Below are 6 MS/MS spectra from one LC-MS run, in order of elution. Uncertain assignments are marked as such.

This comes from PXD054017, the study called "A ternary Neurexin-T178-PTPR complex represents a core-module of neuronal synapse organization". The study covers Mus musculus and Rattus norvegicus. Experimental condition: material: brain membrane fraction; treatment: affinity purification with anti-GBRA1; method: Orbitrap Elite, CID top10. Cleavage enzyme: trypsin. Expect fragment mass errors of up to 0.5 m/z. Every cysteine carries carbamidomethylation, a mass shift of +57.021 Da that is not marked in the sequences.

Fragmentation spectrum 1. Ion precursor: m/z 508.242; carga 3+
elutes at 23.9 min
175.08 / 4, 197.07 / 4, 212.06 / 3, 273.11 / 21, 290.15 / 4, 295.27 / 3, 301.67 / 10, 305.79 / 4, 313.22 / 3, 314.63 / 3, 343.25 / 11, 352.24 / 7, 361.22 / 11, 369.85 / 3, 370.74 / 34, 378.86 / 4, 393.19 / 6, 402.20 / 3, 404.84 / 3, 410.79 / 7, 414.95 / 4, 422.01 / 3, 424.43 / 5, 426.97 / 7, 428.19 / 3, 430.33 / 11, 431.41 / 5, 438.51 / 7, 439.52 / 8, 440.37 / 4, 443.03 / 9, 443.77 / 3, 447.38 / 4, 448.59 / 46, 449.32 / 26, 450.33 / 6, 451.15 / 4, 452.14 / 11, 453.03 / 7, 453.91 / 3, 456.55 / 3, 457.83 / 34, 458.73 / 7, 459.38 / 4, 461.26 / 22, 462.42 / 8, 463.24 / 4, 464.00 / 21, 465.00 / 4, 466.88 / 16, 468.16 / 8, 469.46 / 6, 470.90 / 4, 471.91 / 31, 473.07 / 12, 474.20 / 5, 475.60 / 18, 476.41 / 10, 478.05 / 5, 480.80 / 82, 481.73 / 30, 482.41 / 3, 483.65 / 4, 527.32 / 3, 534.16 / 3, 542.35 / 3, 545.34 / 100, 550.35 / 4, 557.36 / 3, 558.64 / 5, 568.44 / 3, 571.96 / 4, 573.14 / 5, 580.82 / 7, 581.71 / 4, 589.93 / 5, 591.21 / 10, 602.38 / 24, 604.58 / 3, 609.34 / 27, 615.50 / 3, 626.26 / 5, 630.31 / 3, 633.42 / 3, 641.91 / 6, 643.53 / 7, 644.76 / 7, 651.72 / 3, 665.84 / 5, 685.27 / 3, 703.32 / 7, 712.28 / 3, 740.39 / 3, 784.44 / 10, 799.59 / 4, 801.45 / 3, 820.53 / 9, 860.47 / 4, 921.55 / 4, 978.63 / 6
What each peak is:
| m/z | ion |
|---|---|
| 290.15 | y2 +DR |
| 361.22 | y3 +A |
| 545.34 | y5 +PS |
| 602.38 | y6 +G |
| 301.67 | y6^2 |
| 703.32 | y7 +T |
| 352.24 | y7^2 |
| 457.83 | y9^2 +PN |
| 609.34 | b5 |
| 820.53 | b7 +PN |
| 921.55 | b8 +T |
| 461.26 | b8^2 |
| 527.32 | y5-18 |
| 480.80 | b9-18^2 |
| 273.11 | y2-17 or y5^2 |
| 343.25 | y3-18 or y7-18^2 |
| 430.33 | y4-18 or y12-18^3 |
Proposed sequence: N[+0.9840]TKYTPNTGPSADR (98%)
Monoisotopic mass: 1521.7060 Da; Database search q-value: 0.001; Protein's organism: Mus musculus

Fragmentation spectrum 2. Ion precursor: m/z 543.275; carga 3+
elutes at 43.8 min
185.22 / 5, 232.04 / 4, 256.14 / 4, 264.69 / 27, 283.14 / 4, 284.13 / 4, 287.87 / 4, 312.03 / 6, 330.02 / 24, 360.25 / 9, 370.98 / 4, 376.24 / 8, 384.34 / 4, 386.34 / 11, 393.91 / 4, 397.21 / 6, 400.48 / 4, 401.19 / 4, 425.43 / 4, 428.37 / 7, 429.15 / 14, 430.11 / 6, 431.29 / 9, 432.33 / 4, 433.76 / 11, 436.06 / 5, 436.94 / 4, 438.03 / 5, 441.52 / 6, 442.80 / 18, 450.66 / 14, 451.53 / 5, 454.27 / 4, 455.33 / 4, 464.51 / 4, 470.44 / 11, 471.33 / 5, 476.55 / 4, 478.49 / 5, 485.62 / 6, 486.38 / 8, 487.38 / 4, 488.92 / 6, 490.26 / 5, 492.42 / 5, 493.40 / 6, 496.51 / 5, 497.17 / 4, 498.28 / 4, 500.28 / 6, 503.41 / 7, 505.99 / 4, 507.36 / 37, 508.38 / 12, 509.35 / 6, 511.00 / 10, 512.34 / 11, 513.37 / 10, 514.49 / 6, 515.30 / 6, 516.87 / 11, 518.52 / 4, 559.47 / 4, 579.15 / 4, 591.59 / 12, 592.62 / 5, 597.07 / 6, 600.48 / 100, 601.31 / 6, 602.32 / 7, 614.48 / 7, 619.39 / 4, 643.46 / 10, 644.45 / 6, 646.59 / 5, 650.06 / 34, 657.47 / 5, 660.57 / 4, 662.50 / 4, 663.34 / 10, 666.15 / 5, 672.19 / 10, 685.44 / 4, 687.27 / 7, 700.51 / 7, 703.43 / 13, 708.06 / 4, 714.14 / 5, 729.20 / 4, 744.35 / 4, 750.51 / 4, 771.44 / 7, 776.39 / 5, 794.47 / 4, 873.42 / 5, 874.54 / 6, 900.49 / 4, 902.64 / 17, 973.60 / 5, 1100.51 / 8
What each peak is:
| m/z | ion |
|---|---|
| 360.25 | y3 +KGR |
| 431.29 | y4 +A |
| 264.69 | y5^2 +P |
| 643.46 | y6 +D |
| 771.44 | y7 +K |
| 386.34 | y7^2 |
| 900.49 | y8 +E |
| 450.66 | y8^2 |
| 507.36 | y9^2 +I |
| 600.48 | y10^2 +W |
| 650.06 | y11^2 +V |
| 433.76 | y11^3 |
| 330.02 | b3 +[+27.9949]-GDE |
| 429.15 | b4 +V |
| 1100.51 | b9 |
| 591.59 | y10-18^2 |
Proposed sequence: [+27.9949]-GDEVWIEKDPAKGR (85%)
Monoisotopic mass: 1626.8002 Da; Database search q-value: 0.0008

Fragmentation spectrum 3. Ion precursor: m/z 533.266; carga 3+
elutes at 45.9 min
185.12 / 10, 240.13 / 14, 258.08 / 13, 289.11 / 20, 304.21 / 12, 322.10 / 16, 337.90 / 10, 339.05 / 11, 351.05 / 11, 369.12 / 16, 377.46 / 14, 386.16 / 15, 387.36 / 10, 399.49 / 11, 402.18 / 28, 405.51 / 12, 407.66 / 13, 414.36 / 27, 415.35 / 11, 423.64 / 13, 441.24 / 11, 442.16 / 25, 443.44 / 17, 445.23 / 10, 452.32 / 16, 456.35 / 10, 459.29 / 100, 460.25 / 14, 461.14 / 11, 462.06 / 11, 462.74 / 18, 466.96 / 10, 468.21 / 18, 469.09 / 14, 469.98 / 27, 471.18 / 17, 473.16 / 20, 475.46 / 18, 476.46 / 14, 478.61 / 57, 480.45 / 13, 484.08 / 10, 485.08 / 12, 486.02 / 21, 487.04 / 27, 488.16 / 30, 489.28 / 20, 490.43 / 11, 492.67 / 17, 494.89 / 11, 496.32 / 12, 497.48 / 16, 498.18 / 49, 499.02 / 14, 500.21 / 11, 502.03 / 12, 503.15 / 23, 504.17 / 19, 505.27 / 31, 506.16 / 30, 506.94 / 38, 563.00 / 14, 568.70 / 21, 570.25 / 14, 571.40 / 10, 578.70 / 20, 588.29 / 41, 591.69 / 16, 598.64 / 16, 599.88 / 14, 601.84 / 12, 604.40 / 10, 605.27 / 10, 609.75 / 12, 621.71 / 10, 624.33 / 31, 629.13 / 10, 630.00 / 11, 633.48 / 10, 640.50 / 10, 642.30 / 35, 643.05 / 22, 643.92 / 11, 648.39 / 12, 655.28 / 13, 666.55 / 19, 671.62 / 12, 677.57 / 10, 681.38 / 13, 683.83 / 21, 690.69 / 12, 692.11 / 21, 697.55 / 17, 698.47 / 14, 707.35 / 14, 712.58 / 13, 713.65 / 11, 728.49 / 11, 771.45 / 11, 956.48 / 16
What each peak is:
| m/z | ion |
|---|---|
| 289.11 | y2 +NR |
| 402.18 | y3 +L |
| 459.29 | y4 +G |
| 588.29 | y5 +E |
| 414.36 | y7^2 +QE[-18.0106] |
| 956.48 | y8 +E |
| 478.61 | y8^2 |
| 578.70 | y10^2 +SI |
| 707.35 | y12^2 +EQ |
| 185.12 | b2 +AI |
| 442.16 | b4 +EQ |
| 642.30 | b6 +SI |
| 386.16 | b7^2 +E |
| 655.28 | b12^2 |
| 624.33 | b6-18 |
| 441.24 | y4-18 or b8-18^2 |
| 460.25 | y4 isotope |
Proposed sequence: AIEQSIEQE[-18.0106]EGLNR (85%)
Monoisotopic mass: 1596.7744 Da; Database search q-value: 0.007

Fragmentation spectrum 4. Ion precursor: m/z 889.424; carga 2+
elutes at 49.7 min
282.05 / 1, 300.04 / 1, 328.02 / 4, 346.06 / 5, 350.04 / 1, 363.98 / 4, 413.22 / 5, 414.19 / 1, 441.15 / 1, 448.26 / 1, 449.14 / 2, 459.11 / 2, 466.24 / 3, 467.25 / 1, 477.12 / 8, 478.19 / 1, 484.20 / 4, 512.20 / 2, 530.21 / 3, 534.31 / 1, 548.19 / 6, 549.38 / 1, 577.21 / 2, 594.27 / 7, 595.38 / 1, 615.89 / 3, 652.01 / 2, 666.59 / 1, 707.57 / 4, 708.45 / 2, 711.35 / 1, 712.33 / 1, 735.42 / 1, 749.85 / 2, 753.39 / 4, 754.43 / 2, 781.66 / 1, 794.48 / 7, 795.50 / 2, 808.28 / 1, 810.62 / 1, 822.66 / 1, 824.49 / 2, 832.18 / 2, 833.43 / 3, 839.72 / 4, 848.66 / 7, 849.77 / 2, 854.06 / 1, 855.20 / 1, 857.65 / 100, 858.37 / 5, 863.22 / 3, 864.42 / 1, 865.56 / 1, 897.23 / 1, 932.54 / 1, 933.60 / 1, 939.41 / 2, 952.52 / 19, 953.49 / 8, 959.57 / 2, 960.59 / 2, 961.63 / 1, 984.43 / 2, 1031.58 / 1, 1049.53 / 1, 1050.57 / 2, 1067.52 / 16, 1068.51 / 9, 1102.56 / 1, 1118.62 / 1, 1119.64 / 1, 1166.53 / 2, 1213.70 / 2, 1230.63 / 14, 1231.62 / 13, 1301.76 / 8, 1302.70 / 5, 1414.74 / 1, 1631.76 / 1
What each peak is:
| m/z | ion |
|---|---|
| 466.24 | y3 +YRK |
| 594.27 | y4 +Q |
| 707.57 | y5 +I |
| 794.48 | y6 +S |
| 952.52 | y8 +AS |
| 1067.52 | y9 +D |
| 1230.63 | y10 +Y |
| 615.89 | y10^2 |
| 1301.76 | y11 +A |
| 363.98 | b3 +[+27.9949]-STM[+15.9949] |
| 477.12 | b4 +L |
| 548.19 | b5 +A |
| 346.06 | b3-18 |
| 530.21 | b5-18 |
| 1166.53 | b11-18 |
| 467.25 | y3 isotope |
| 478.19 | b4 isotope |
| 549.38 | b5 isotope |
| 595.38 | y4 isotope |
| 708.45 | y5 isotope |
| 795.50 | y6 isotope |
| 953.49 | y8 isotope |
| 1068.51 | y9 isotope |
| 1231.62 | y10 isotope |
| 1302.70 | y11 isotope |
Proposed sequence: [+27.9949]-STM[+15.9949]LAYDASSIQYRK (65%); else S[+27.9949]TM[+15.9949]LAYDASSIQYRK (20%)
The fragments leave the site open.

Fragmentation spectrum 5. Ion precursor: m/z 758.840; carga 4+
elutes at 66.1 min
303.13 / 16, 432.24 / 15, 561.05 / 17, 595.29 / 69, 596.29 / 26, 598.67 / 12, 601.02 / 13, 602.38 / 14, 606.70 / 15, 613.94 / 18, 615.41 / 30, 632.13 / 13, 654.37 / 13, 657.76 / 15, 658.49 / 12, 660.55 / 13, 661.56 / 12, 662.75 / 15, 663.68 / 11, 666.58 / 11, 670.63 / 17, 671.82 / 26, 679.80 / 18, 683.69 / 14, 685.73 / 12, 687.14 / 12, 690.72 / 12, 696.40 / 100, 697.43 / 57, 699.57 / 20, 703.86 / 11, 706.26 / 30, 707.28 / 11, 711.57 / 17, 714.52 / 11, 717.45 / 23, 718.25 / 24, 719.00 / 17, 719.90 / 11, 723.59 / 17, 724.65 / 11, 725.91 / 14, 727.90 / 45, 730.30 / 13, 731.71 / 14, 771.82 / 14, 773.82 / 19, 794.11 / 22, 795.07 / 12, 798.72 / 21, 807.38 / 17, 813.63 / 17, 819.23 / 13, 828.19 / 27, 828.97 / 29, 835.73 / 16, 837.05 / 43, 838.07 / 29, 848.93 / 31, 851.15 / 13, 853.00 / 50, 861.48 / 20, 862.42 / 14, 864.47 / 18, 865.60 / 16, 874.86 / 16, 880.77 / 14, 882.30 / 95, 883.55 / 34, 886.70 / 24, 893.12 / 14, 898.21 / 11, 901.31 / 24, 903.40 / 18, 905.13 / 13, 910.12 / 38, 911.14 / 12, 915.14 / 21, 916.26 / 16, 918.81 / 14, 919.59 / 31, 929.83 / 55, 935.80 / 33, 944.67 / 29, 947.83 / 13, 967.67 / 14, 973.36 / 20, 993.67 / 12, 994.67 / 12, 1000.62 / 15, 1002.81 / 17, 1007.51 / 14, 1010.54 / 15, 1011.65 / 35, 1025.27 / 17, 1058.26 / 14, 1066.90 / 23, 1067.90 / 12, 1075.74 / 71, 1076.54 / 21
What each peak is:
| m/z | ion |
|---|---|
| 303.13 | y2 +QR |
| 432.24 | y3 +E |
| 595.29 | y4 +Y |
| 696.40 | y5 +T |
| 882.30 | y6 +W |
| 1010.54 | y7 +Q |
| 935.80 | y22^3 |
| 901.31 | b7 |
| 1000.62 | b8 +V |
| 794.11 | b13^2 |
| 1011.65 | b17^2 |
| 1075.74 | b18^2 +Q |
| 910.12 | b15-18^2 |
| 596.29 | y4 isotope |
| 697.43 | y5 isotope |
Proposed sequence: LNWDDRTVNDLEDSYGQQWTYEQR picked at isotope +1 (70%)

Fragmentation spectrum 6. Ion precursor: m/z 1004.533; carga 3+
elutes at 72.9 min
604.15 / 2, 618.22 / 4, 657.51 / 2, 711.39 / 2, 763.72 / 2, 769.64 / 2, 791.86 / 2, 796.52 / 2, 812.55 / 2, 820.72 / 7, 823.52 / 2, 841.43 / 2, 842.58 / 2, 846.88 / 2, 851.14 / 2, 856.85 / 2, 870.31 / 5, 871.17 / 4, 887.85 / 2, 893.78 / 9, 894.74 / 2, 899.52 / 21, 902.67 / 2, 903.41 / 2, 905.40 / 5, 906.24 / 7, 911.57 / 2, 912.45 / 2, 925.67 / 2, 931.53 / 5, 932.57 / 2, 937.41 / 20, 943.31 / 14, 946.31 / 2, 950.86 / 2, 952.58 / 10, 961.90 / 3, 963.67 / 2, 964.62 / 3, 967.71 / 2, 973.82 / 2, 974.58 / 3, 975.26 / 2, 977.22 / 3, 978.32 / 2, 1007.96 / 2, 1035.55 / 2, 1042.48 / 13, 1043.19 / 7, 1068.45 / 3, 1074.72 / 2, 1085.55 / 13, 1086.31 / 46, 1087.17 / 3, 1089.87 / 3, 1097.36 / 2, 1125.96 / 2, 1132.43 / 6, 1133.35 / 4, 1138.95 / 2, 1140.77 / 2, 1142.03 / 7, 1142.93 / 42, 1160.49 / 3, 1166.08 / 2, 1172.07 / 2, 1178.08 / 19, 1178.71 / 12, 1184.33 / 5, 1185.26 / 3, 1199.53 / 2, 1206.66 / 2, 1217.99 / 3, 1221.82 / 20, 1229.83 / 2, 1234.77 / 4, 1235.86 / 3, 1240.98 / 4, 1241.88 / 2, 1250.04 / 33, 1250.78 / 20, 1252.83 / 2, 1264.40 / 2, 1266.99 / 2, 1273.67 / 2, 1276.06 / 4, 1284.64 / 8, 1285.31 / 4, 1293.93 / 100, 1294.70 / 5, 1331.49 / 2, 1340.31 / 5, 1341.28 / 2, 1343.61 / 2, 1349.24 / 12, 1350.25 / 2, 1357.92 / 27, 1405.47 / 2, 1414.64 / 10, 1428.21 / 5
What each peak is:
| m/z | ion |
|---|---|
| 1234.77 | y11 |
| 1086.31 | y19^2 |
| 1142.93 | y20^2 +L |
| 1178.08 | y21^2 +A |
| 1221.82 | y22^2 +S |
| 1250.04 | y23^2 +G |
| 1293.93 | y24^2 +S |
| 1357.92 | y25^2 +Q |
| 1414.64 | y26^2 +I |
| 943.31 | y26^3 |
| 657.51 | b7 |
| 841.43 | b9 +AL |
| 1340.31 | b25^2 |
| 1284.64 | y24-18^2 |
| 1042.48 | y18^2 or b20-18^2 |
| 842.58 | b9 isotope |
| 1235.86 | y11 isotope |
Proposed sequence: AIIQSGSALSSWAVN[+0.9840]YQPVKYTSLLADK (35%); else AIIQSGSALSSWAVNYQ[+0.9840]PVKYTSLLADK (25%)
The fragments leave the site open.